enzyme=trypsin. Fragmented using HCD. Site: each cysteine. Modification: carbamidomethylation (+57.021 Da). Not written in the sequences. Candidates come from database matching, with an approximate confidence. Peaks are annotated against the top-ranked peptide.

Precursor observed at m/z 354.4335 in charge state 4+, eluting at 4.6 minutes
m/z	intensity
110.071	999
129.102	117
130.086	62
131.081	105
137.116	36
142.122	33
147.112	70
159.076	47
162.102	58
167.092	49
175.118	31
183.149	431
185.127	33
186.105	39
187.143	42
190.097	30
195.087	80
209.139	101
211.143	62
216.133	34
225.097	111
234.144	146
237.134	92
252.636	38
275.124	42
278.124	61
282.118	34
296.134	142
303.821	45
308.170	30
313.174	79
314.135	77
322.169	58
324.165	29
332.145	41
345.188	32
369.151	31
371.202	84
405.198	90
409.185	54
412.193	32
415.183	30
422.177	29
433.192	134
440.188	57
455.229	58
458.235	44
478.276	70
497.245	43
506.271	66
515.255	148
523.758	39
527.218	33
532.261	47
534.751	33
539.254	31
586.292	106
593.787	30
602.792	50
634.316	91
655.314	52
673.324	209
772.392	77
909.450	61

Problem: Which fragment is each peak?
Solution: 147.11 y1, 234.14 y2, 371.20 y3, 186.11 y3(2+), 458.24 y4, 515.26 y5, 586.29 y6, 673.32 y7, 772.39 y8, 909.45 y9, 455.23 y9(2+), 303.82 y9(3+), 523.76 y10(2+), 602.79 y12(2+), 211.14 b2, 506.27 b5, 322.17 b6(2+), 129.10 y1-H2O, 130.09 y1-NH3, 216.13 y2-H2O, 497.25 y5-H2O, 655.31 y7-H2O, 593.79 y12-H2O(2+), 183.15 a2, 478.28 a5, 131.08 int. TG-CO, 159.08 int. TG, 167.09 int. GH-CO, 195.09 int. GH, 209.14 int. HV-CO, 225.10 int. SH, 237.13 int. HV, 275.12 int. HH, 278.12 int. TGH-H2O, 282.12 int. GSH, 296.13 int. TGH, 324.17 int. HVS, 332.15 int. GHH, 369.15 int. GSHS, 433.19 int. TGHH, 110.07 immonium H

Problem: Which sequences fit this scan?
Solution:
1. PITGHHVSAGSHSK (prob. 99%)

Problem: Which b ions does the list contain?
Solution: b2, b5 and b6.

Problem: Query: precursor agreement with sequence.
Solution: The calculated m/z comes out at 354.4351, for an error of -4.5 ppm.

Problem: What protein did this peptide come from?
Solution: Melatonin-related receptor (GPR50, Q13585), residues 476 to 489.